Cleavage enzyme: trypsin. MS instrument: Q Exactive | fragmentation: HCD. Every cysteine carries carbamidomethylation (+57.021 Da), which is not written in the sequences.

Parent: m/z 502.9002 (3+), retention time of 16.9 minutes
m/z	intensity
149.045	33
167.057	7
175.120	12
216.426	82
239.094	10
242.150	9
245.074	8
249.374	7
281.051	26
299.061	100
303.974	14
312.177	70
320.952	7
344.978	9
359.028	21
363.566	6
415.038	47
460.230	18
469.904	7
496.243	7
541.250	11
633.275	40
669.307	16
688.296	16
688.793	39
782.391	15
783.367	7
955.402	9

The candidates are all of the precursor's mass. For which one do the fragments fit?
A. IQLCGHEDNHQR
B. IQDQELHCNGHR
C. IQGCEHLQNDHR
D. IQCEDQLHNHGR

IQGCEHLQNDHR, choice C.

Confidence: firm, 99%
Fragment annotation:
y2: 312.177
y10(2+): 633.275
y11-NH3(2+): 688.793
y7(2+): 460.230
y11-H2O(2+): 688.296
y5: 669.307
y6: 782.391
y1: 175.120
y4: 541.250
b2: 242.150